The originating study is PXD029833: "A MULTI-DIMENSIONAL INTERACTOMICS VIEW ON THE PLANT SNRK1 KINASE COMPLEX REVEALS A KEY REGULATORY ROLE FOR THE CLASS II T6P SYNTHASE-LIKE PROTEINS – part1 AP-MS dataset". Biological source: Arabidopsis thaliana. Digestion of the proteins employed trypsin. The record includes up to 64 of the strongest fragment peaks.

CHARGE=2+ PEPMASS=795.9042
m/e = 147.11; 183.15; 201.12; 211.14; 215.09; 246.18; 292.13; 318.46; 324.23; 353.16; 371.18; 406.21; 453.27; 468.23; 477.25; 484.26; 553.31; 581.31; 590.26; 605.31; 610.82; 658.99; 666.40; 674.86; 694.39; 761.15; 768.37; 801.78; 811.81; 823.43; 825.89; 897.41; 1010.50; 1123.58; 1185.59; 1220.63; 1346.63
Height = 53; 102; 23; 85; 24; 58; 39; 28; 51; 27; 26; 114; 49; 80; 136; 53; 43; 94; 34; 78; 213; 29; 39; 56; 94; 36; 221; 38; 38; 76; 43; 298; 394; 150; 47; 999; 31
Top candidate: C[Pyro-carbamidomethyl]VKPLLEYQAC[Carbamidomethyl]VK
Confidence: likely
Observed mass: 1589.794 Da
Identified fragments: 147.11 (y1) | 183.15 (PL-CO internal) | 211.14 (PL internal) | 215.09 (a2) | 246.18 (y2) | 292.13 (YQ internal) | 324.23 (PLL internal) | 353.16 (b3-H2O) | 371.18 (b3) | 406.21 (y3) | 453.27 (PLLE internal) | 468.23 (b4) | 477.25 (y4) | 553.31 (a5) | 581.31 (b5) | 605.31 (y5) | 610.82 (y10++) | 666.40 (a6) | 674.86 (y11++) | 694.39 (b6) | 768.37 (y6) | 823.43 (b7) | 897.41 (y7) | 1010.50 (y8) | 1123.58 (y9) | 1185.59 (b10) | 1220.63 (y10)